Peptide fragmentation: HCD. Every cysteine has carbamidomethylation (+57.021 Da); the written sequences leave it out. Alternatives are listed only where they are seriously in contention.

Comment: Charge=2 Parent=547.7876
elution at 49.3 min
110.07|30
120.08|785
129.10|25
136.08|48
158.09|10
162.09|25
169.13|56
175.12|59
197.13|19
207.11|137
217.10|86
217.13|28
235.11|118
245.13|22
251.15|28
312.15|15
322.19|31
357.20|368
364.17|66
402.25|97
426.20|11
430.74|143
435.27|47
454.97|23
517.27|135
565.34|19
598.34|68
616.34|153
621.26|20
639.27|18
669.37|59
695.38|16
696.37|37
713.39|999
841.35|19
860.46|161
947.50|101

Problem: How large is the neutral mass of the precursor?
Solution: The calculation (m/z − 1.00728) × 2 returns 1093.561 Da.

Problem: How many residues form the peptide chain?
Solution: The peptide has 9 residues.

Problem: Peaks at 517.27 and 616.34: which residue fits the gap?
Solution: Spacing 99.07 -> valine (V), residue mass 99.07.

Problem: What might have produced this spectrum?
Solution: FSFPVDNLR
How sure: 99%
Not ruled out: none close

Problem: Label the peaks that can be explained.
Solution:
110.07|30 n/a
120.08|785 Imm-F
129.10|25 n/a
136.08|48 n/a
158.09|10 y_1-NH3
162.09|25 n/a
169.13|56 internal-PV-CO
175.12|59 y_1
197.13|19 internal-PV
207.11|137 a_2
217.10|86 b_2-H2O
217.13|28 internal-FP-CO
235.11|118 b_2
245.13|22 internal-FP
251.15|28 n/a
312.15|15 internal-PVD
322.19|31 n/a
357.20|368 y_6²⁺
364.17|66 b_3-H2O
402.25|97 y_3
426.20|11 internal-PVDN
430.74|143 y_7²⁺
435.27|47 n/a
454.97|23 n/a
517.27|135 y_4
565.34|19 n/a
598.34|68 y_5-H2O
616.34|153 y_5
621.26|20 n/a
639.27|18 n/a
669.37|59 n/a
695.38|16 y_6-H2O
696.37|37 y_6-NH3
713.39|999 y_6
841.35|19 n/a
860.46|161 y_7
947.50|101 y_8

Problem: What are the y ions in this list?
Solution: y1, y3, y4, y5, y6, y7 and y8.